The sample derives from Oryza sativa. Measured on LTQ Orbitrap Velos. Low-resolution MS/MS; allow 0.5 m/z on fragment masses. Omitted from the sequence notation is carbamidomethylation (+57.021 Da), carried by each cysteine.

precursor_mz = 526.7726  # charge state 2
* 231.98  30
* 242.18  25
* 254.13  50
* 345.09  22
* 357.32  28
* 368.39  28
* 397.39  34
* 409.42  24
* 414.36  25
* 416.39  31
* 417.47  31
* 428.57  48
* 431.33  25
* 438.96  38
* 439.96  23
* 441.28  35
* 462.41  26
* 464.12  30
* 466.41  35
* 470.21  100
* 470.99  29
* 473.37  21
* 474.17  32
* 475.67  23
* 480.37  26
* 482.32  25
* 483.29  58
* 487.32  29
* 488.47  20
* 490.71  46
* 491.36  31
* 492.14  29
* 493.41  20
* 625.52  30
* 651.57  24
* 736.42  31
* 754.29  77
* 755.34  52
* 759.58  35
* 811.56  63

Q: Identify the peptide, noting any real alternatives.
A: QIGS(ph)GGKK(ac)R - 90%; alternatively QIGS(ph)GGK(ac)KR - 10%

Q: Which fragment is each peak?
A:
mz,ion
242.18,b2+
357.32,y7-H3PO4++
368.39,b4-H3PO4+
466.41,b4+
473.37,y3+
482.32,b6-H3PO4+
754.29,y6+
811.56,y7+

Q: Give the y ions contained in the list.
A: y3, y6 and y7.

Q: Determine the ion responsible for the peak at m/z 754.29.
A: m/z 754.29 represents y6+, namely the last 6 residues (SGGKKR), charge 1+.

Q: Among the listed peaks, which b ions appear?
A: b2 and b4.